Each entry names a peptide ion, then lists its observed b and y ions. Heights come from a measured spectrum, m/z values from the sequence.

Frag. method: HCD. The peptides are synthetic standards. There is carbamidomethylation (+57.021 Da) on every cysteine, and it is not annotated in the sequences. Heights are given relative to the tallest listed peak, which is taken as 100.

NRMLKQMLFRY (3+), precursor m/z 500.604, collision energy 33
182.081 : 81 [y1];
271.151 : 21 [b2];
322.189 : 7 [b5++];
338.182 : 15 [y2];
386.218 : 32 [b6++];
402.192 : 25 [b3];
451.739 : 9 [b7++];
485.251 : 47 [y3];
515.276 : 85 [b4];
598.335 : 75 [y4];
643.371 : 87 [b5];
729.375 : 100 [y5];
771.429 : 8 [b6];
857.434 : 40 [y6]

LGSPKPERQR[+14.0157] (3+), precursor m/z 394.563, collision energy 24
171.113 : 9 [b2];
189.135 : 1 [y1];
258.145 : 4 [b3];
350.198 : 6 [y5++];
414.246 : 2 [y6++];
462.772 : 45 [y7++];
497.277 : 1 [b9++];
506.288 : 27 [y8++];
534.799 : 100 [y9++]

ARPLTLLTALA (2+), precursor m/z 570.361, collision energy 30
203.139 : 39 [y2];
228.146 : 5 [b2];
274.176 : 2 [y3];
326.711 : 3 [b6++];
375.224 : 3 [y4];
383.253 : 15 [b7++];
433.777 : 42 [b8++];
438.282 : 5 [b4];
469.295 : 12 [b9++];
488.308 : 2 [y5];
525.837 : 4 [b10++];
539.330 : 7 [b5];
652.414 : 26 [b6];
765.498 : 24 [b7];
866.546 : 18 [b8];
937.583 : 100 [b9]